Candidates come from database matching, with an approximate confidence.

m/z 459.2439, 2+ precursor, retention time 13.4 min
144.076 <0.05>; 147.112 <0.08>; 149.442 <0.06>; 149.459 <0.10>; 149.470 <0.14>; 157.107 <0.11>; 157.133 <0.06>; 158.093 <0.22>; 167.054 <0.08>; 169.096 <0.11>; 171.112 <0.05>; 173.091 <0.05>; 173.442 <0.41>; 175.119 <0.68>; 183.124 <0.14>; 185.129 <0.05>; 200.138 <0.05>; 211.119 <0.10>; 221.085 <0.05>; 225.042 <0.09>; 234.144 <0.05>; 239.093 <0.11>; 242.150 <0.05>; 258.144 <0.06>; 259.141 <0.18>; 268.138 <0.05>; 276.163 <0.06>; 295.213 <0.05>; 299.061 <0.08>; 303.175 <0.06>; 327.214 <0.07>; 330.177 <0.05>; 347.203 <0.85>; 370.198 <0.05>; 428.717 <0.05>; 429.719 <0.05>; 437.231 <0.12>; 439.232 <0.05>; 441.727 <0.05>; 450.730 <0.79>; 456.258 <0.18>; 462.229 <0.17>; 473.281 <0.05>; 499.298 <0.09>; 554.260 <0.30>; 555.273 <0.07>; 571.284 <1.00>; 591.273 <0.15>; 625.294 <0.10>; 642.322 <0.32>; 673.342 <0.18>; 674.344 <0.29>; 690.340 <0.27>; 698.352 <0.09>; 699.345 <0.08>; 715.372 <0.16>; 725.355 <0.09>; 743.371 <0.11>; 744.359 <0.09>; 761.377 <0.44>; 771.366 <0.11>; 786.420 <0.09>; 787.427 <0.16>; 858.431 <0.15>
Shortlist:
- RAVEDATR: 99%
Modified residues: none
Molecular formula: C36H64N14O14
Calculated mass: 916.4726 Da
Backbone bonds with an ion: 7 of 7
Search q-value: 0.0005
Precursor neutral mass: 916.473 Da
Residues the ladder does not order: none
Interpreted peaks:
157.107,y1-H2O
158.093,y1-NH3
171.112,int(AV)
173.091,int(AT)
175.119,y1
211.119,b2-NH3
259.141,y2-NH3
276.163,y2
327.214,b3
330.177,y3-NH3
347.203,y3
439.232,b4-NH3
450.730,p-NH3²⁺
456.258,b4
462.229,y4
554.260,b5-NH3
571.284,b5
591.273,y5
625.294,b6-NH3
642.322,b6
690.340,y6
715.372,a7
725.355,b7-H2O
743.371,b7
744.359,y7-NH3
761.377,y7

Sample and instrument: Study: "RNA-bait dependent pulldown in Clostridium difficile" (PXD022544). Sample source (organism): Clostridioides difficile 630. Digested with trypsin. Tandem mass spectra were obtained on Orbitrap Fusion by means of HCD fragmentation.